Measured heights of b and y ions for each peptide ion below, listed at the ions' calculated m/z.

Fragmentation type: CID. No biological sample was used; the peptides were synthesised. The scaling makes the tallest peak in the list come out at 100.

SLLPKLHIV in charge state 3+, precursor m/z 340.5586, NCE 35
201.123;17 "b2+"
231.170;2 "y2+"
305.208;2 "y5++"
314.207;2 "b3+"
326.723;1 "b6++"
353.734;11 "y6++"
395.253;4 "b7++"
410.276;100 "y7++"
411.260;45 "b4+"
451.795;3 "b8++"
466.818;12 "y8++"

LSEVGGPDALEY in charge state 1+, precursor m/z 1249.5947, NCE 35
429.234;1 "b4+"
486.256;2 "b5+"
543.277;2 "b6+"
610.272;8 "y5+"
640.330;24 "b7+"
707.325;28 "y6+"
755.357;12 "b8+"
764.346;22 "y7+"
821.368;51 "y8+"
826.394;30 "b9+"
920.436;24 "y9+"
939.478;65 "b10+"
1049.479;14 "y10+"
1068.521;100 "b11+"
1136.511;2 "y11+"

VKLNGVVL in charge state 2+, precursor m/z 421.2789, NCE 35
132.102;25 "y1+"
228.171;8 "b2+"
231.170;38 "y2+"
306.197;2 "b6++"
330.239;3 "y3+"
341.255;8 "b3+"
355.732;28 "b7++"
387.260;6 "y4+"
455.298;8 "b4+"
501.303;2 "y5+"
512.319;2 "b5+"
611.388;58 "b6+"
614.387;14 "y6+"
710.456;100 "b7+"
742.482;3 "y7+"

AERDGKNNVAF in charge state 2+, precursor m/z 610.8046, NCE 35
201.087;3 "b2+"
237.123;5 "y2+"
329.169;5 "b6++"
336.192;2 "y3+"
357.188;13 "b3+"
375.201;8 "y7++"
386.191;4 "b7++"
443.212;19 "b8++"
450.235;1 "y4+"
472.215;30 "b4+"
492.746;95 "b9++"
510.765;50 "y9++"
528.265;100 "b10++"
529.237;12 "b5+"
564.278;3 "y5+"
575.286;6 "y10++"
657.331;26 "b6+"
692.373;2 "y6+"
749.394;16 "y7+"
771.374;13 "b7+"
864.421;4 "y8+"
885.417;7 "b8+"
984.486;9 "b9+"
1020.522;2 "y9+"
1055.523;2 "b10+"

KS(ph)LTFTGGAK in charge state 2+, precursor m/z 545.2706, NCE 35
217.124;1 "y5++"
218.150;1 "y2+"
275.171;7 "y3+"
296.101;21 "b2+"
329.154;2 "b5++"
332.193;21 "y4+"
397.724;4 "y8++"
409.185;2 "b3+"
433.241;31 "y5+"
472.218;7 "b9++"
481.223;27 "y9++"
510.232;6 "b4+"
580.309;33 "y6+"
657.301;4 "b5+"
681.357;55 "y7+"
758.348;2 "b6+"
794.441;100 "y8+"
815.370;4 "b7+"
872.391;4 "b8+"
943.428;18 "b9+"
961.439;76 "y9+"